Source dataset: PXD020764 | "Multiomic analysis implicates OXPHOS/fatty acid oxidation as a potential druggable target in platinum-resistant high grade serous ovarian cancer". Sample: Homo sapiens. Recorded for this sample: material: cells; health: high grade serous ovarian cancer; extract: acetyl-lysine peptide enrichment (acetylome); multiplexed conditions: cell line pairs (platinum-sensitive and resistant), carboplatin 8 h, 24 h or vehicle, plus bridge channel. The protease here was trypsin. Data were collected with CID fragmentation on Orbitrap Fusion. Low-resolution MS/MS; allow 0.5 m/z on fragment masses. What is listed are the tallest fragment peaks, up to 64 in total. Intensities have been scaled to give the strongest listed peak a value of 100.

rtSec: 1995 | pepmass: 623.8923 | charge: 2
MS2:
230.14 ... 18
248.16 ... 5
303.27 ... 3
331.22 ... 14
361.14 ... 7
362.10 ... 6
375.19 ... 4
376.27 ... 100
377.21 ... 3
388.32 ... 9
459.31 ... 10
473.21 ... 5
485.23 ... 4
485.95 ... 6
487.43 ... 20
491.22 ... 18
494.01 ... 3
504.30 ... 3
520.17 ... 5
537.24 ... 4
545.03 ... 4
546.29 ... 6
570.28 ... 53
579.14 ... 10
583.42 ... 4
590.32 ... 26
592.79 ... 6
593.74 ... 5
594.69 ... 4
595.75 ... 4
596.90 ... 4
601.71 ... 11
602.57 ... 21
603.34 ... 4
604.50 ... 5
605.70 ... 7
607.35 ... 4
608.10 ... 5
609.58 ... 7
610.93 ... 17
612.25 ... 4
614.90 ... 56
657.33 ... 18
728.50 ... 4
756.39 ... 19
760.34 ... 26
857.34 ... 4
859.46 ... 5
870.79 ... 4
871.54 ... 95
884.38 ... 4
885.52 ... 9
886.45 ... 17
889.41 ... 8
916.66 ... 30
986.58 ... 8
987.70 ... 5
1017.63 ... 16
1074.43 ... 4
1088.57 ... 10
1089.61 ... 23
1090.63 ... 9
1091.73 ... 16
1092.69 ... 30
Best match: (+229.16)-TGVK(+42.01)VDK(+229.16) (0.99)
Mods: a TMT 6/10/11-plex tag on the N-terminus, acetylation on K4 and a TMT 6/10/11-plex tag on K7
Calculated monoisotopic mass: 1245.7698 Da
Mass error: +0.2 ppm
Explained intensity: 52%
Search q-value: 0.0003
Organism: Homo sapiens
Observed mass: 1245.770 Da
Order not fixed by the main ion series: none
Marked peaks: a1+ = 303.27, b1+ = 331.22, y1+ = 376.27, y1+ isotope = 377.21, b2+ = 388.32, a3+ = 459.31, y2-H2O+ = 473.21, b3+ = 487.43, y2+ = 491.22, y3+ = 590.32, prec-H2O++ = 614.90, b4+ = 657.33, a5+ = 728.50, b5+ = 756.39, y4+ = 760.34, y5+ = 859.46, b6+ = 871.54, y6+ = 916.66